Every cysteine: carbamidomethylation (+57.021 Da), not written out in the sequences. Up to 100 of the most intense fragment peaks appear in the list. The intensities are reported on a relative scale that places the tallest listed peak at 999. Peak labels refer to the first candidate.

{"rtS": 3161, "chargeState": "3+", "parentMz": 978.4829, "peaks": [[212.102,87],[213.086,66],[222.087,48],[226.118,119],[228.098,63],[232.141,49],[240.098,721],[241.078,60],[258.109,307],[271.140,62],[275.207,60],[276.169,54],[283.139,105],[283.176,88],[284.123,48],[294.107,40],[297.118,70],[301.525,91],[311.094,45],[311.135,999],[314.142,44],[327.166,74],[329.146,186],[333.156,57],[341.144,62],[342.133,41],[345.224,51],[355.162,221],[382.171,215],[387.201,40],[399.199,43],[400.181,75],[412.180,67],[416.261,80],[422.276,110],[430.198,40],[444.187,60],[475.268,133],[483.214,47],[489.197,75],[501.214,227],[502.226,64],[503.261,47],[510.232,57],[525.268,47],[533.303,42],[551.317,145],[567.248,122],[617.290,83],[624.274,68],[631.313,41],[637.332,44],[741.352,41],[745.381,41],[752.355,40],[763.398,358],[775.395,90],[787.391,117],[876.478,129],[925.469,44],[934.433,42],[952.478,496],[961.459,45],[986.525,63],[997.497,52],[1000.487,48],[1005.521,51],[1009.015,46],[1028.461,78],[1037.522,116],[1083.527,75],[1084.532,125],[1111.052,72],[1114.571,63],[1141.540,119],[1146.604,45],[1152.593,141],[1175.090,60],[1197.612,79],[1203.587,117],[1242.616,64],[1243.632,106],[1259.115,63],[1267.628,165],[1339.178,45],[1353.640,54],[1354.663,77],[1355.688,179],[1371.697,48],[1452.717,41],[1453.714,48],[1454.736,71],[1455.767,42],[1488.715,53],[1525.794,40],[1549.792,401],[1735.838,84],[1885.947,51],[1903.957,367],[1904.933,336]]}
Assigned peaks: b3-H2O (311.135), b2-H2O (240.098), y17²⁺ (952.478), y13 (1549.792), y17 (1903.957), y6 (763.398), b2 (258.109), int PAGE (355.162), b4-H2O (382.171), b3 (329.146), y10 (1267.628), y4 (551.317), y9 (1152.593), y7 (876.478), b6-H2O (567.248), int PAG (226.118), y23²⁺ (1203.587), y19²⁺ (1037.522), y3 (422.276), y13²⁺ (775.395), int PGK (283.176), y15 (1735.838), int PDEFK (617.290), int PDEF (489.197), b4 (400.181), y20²⁺ (1111.052), b7-H2O (624.274), int PD (213.086), y24-NH3²⁺ (1259.115), int QAA (271.140), int GEPG (341.144), y2 (275.207), y22²⁺ (1175.090), b2-NH3 (241.078), int GGAF (333.156), b5-H2O (510.232), int FK (276.169), y8 (1005.521), y17-H2O (1885.947), int GEP (284.123), y12 13C (1453.714), y18-NH3²⁺ (1000.487), y8²⁺ (503.261), y18²⁺ (1009.015), int QAAQ (399.199), y4-H2O (533.303), y12 (1452.717), y6-H2O (745.381)
Shortlist:
#1 EQAAQGGAFGLPAGEPGKDFELPDEFKK, 99%
PTMs: none; Molecular formula: C132H197N33O43; Calculated monoisotopic mass: 2932.4243 Da; Bond coverage: 20 of 27; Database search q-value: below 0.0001; Precursor neutral mass: 2932.427 Da

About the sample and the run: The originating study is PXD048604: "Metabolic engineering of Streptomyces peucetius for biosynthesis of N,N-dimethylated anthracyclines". Sample: Streptomyces peucetius subsp. caesius. Proteins were cut into peptides with trypsin. Spectra were acquired by HCD fragmentation; the instrument was Q Exactive HF.